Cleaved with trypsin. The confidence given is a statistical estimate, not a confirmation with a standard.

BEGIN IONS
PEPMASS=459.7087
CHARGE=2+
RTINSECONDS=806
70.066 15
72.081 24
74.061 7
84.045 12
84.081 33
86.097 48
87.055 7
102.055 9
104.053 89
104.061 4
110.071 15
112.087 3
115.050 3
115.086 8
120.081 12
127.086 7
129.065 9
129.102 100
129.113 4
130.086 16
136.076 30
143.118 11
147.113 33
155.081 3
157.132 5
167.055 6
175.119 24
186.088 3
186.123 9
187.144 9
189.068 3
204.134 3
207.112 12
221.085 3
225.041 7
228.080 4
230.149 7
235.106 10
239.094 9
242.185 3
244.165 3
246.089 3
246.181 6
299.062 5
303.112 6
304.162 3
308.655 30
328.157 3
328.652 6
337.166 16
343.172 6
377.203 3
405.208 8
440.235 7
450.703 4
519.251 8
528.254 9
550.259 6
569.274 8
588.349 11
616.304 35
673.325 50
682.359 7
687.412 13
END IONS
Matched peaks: {"70.07": "immonium P", "74.06": "immonium T", "84.05": "immonium E-H2O", "87.06": "a2", "102.06": "immonium E", "104.05": "immonium M", "112.09": "immonium R-NH3", "115.05": "b2", "129.11": "immonium R", "175.12": "y1", "228.08": "b3-H2O", "246.09": "b3", "303.11": "b4", "304.16": "y2", "308.66": "y5++", "328.16": "y6-H2O++", "328.65": "y6-NH3++", "337.17": "y6++", "405.21": "y3", "450.70": "p-H2O++", "519.25": "y4", "616.30": "y5", "673.33": "y6"}
Ranking:
#1 GGMGPNTER | 0.99
Modifications: none | Formula: C35H59N13O14S | Error: +0.4 ppm | Explained intensity: 40% | Precursor neutral mass: 917.403 Da